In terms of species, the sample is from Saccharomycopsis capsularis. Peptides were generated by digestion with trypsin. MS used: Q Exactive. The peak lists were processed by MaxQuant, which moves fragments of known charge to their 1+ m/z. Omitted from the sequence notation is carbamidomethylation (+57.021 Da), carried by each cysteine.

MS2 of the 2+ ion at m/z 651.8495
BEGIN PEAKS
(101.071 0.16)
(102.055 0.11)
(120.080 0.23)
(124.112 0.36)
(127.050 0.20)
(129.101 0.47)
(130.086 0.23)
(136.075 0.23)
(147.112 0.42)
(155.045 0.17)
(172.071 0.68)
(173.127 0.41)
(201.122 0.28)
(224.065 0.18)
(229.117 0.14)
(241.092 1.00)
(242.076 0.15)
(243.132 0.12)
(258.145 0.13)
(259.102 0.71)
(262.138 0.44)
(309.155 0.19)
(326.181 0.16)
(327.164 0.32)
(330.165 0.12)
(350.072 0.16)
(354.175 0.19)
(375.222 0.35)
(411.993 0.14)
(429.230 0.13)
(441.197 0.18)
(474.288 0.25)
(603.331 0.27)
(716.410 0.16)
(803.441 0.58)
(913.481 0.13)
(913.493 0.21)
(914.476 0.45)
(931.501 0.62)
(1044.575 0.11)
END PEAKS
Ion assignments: 241.092 [b3-18]; 259.102 [b3]; 172.071 [b2]; 931.501 [y8]; 803.441 [y7]; 129.101 [y1-18]; 914.476 [y8-17]; 262.138 [y2]; 147.112 [y1]; 173.127 [internal SI-28]; 375.222 [y3]; 201.122 [internal SI]; 603.331 [y5]; 474.288 [y4]; 130.086 [y1-17]; 913.493 [y8-18]; 354.175 [b4-18]; 155.045 [b2-17]; 716.410 [y6]; 101.071 [immonium Q]; 242.076 [b3-17]; 229.117 [internal EV]; 429.230 [internal SIEV]; 243.132 [internal IE]; 330.165 [internal SIE]; 102.055 [immonium E]; 1044.575 [y9]
Match: GNSIQSIEVLDK
Confidence: confident
Could also be: n/a
Theoretical neutral mass: 1301.6827 Da
Explained intensity: 77%
Bonds covered: 10 of 11
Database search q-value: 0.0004
Protein: Small nuclear ribonucleoprotein G (DASC09_056500, A0AAV5QUV7)
Residues: 63-74
Residues the ladder does not order: G1-N2